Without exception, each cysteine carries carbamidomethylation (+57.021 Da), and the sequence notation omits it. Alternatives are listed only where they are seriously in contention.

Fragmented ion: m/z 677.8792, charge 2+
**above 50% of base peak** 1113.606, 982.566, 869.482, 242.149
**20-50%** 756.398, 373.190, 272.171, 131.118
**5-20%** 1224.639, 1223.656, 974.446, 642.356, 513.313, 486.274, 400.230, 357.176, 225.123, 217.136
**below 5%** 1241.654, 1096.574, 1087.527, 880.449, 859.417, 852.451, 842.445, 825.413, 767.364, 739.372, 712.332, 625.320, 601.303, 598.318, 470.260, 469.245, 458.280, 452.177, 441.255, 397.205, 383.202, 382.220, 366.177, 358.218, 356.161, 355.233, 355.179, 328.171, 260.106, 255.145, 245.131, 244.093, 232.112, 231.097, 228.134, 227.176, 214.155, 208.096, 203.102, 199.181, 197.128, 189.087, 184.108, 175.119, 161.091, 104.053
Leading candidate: LQMILNEIQPR, 99%
Molecular formula: C59H103N17O17S; Error: -0.0 ppm; Explained intensity: 88%; Bond coverage: 10 of 10; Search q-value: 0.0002; Order not fixed by the main ion series: none
Annotation: 1113.606 y9; 869.482 y7; 242.149 b2; 982.566 y8; 756.398 y6; 373.190 b3; 272.171 y2; 513.313 y4; 225.123 b2-NH3; 642.356 y5; 400.230 y3; 217.136 int(MI-CO); 1223.656 y10-H2O; 1224.639 y10-NH3; 486.274 b4; 357.176 int(LNE); 245.131 int(MI); 255.145 y2-NH3; 356.161 b3-NH3; 260.106 int(QM); 458.280 a4; 470.260 int(ILNE); 852.451 y7-NH3; 175.119 y1; 1096.574 y9-NH3; 739.372 y6-NH3; 214.155 a2; 244.093 int(NE); 383.202 y3-NH3; 358.218 int(MIL); 355.179 b3-H2O; 842.445 b7; 1241.654 y10; 227.176 int(IL); 469.245 b4-NH3; 232.112 int(QM-CO); 199.181 int(IL-CO); 104.053 imm M; 382.220 y3-H2O; 825.413 b7-NH3; 228.134 int(LN)

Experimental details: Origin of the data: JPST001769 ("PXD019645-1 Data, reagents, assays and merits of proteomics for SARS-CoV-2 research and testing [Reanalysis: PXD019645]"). enzyme=trypsin. Spectrometer: Orbitrap Fusion Lumos.